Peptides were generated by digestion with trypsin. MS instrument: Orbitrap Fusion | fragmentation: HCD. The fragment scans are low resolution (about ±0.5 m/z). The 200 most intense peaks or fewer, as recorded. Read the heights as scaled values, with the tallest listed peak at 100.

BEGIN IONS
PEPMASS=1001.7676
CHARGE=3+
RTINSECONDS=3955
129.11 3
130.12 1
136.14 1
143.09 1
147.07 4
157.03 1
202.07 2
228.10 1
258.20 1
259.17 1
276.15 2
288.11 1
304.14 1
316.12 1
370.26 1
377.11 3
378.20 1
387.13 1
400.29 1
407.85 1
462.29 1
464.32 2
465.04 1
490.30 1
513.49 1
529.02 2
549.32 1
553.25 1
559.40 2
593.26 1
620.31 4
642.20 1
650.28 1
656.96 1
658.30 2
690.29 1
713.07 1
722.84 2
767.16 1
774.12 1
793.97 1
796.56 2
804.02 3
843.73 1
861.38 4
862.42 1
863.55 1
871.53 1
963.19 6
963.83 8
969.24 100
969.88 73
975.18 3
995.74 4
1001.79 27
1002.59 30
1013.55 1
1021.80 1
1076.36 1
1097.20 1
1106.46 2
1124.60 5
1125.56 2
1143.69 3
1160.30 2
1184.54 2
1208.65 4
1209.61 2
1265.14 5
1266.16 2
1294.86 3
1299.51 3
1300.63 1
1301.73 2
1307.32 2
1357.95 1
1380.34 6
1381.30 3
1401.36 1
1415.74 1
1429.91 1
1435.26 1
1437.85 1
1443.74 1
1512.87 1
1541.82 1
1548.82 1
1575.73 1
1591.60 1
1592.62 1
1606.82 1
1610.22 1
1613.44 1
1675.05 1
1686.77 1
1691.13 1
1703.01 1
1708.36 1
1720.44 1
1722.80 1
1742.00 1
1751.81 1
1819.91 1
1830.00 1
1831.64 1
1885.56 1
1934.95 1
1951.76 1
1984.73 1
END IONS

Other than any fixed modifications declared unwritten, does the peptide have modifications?
Yes. Modification entry: phosphorylation on S21.

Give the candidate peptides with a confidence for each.
FRGSGDTSNFDDYEEEEIRVS[Phospho]ITEK
Est. probability: 95%

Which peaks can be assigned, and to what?
147.07 is y1, 377.11 is y3, 620.31 is b6, 1184.54 is b11, 1299.51 is b12, 1124.60 is b19^2, 129.11 is y1-H2O, 464.32 is y8-H3PO4^2, 1443.74 is y12-H3PO4, 1606.82 is y13-H3PO4, 804.02 is y13-H3PO4^2, 1143.69 is y19-H3PO4^2, 1208.65 is b21-H3PO4^2, 1265.14 is b22-H3PO4^2, 1380.34 is b24-H3PO4^2, 969.24 is p-H3PO4^3, 995.74 is p-H2O^3, 1300.63 is b12 13C

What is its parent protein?
cAMP-dependent protein kinase catalytic subunit beta (Prkacb, P68181), residues 319 to 343.

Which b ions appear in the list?
b6, b11, b12 and b19.

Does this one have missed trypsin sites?
The number of missed sites is 2: after R2 and R19.

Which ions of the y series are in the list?
y1 and y3.